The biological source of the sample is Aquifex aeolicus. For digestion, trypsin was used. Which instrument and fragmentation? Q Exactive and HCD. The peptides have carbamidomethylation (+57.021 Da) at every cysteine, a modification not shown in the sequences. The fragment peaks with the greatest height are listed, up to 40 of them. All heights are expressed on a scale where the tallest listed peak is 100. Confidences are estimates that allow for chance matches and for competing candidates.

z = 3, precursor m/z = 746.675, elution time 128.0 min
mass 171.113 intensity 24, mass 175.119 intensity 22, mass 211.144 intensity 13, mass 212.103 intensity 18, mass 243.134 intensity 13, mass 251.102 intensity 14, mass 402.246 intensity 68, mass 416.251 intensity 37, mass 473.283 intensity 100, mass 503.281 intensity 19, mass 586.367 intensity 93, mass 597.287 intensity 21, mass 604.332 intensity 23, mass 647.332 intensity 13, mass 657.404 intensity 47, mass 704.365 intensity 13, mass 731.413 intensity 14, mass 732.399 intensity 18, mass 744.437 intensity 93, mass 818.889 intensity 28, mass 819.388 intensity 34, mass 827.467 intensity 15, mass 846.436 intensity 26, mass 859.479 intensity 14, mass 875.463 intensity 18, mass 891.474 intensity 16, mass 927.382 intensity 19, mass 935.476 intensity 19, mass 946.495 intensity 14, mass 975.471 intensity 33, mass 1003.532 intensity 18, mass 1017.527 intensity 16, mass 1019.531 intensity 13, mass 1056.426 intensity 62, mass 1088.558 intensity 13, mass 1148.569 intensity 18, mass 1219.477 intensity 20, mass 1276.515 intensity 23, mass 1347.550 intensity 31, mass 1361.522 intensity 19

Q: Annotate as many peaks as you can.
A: 175.119 [y1+] | 402.246 [y4+] | 473.283 [y5+] | 586.367 [y6+] | 657.404 [y7+] | 744.437 [y8+] | 891.474 [y9+] | 1019.531 [y11+] | 927.382 [b7+] | 1056.426 [b8+] | 1276.515 [b10+] | 1347.550 [b11+] | 251.102 [a2+] | 171.113 [internal AV]

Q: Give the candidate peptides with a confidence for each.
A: DYYRAEEEYGAM(+15.99)SAIAGAVR (99%)

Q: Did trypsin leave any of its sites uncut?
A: n = 1; after R4.